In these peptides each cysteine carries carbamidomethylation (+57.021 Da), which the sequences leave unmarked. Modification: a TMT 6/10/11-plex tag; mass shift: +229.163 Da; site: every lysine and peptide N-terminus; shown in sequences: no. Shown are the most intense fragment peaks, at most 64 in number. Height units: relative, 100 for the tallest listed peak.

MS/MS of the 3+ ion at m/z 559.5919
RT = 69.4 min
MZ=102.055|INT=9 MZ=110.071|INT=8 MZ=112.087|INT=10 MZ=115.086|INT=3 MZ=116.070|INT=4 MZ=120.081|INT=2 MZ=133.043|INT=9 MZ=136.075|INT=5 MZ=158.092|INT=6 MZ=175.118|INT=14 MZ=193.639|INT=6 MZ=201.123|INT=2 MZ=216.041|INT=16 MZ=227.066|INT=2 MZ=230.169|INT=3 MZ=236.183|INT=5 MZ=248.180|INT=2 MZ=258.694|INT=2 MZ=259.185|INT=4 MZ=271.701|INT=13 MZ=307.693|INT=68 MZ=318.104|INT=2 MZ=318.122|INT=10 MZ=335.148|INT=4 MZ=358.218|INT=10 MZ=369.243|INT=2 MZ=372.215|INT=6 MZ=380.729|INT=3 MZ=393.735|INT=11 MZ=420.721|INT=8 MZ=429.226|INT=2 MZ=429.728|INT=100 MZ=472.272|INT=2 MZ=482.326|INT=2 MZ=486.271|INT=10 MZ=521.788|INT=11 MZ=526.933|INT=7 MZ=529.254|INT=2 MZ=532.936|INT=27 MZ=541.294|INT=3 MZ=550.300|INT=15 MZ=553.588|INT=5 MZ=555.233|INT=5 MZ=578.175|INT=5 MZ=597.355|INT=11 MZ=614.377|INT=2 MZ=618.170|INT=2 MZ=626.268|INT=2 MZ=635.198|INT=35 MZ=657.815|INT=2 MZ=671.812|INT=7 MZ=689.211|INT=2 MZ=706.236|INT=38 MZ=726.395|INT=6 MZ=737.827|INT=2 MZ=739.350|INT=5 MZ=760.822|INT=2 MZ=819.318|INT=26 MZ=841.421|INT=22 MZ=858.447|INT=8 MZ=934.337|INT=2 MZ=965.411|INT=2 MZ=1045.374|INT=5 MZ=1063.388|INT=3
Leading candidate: RLDEDLAGY[Phospho]CR
Reliability: 0.99
Close rivals: none
PTMs: phosphorylation on Y9
Chemical formula: C64[13C]4H111N19[15N]O25PS
Theoretical neutral mass: 1675.7592 Da
Mass error: -3.2 ppm
Share of listed intensity explained: 80%
Cleavages seen: 9 of 10
Protein: 2',3'-cyclic-nucleotide 3'-phosphodiesterase (Cnp, P16330)
Residues: 102-112
Observed mass: 1675.754 Da
Residues whose order the peaks leave open: L2-D3
Explained peaks: y1 +R at 175.118, y2 +C at 335.148, y3 +Y[Phospho] at 578.175, y4 +G at 635.198, y4++ at 318.104, y5 +A at 706.236, y6 +L at 819.318, y7 +D at 934.337, y8 +E at 1063.388, b1++ +R at 193.639, b3 +LD at 614.377, b3++ at 307.693, b4++ +E at 372.215, b5 +D at 858.447, b5++ at 429.728, b6++ +L at 486.271, b7++ +A at 521.788, b8++ +G at 550.300, b9++ +Y[Phospho] at 671.812, y1-NH3 at 158.092, y2-NH3 at 318.122, y4-NH3 at 618.170, y5-NH3 at 689.211, y8-H2O at 1045.374, b2-NH3 at 482.326, b3-NH3 at 597.355, b4-NH3 at 726.395, b5-NH3 at 841.421, b5-H2O++ at 420.721, b8-H2O++ at 541.294, prec-H3PO4+++ at 526.933, prec-H2O+++ at 553.588, imm E at 102.055, imm R-NH3 at 112.087, imm C(cam) at 133.043, imm Y at 136.075, imm Y(ph) at 216.041, tag ion at 230.169

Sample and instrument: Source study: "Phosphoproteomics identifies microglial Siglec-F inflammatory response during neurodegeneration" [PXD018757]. The analysed material came from Mus musculus. Conditions of this sample: method: TMT labelled, phosphopeptide enrichment, LC-MS/MS; extract: phosphotyrosine enrichment. The digestion used trypsin. Dissociation method: HCD.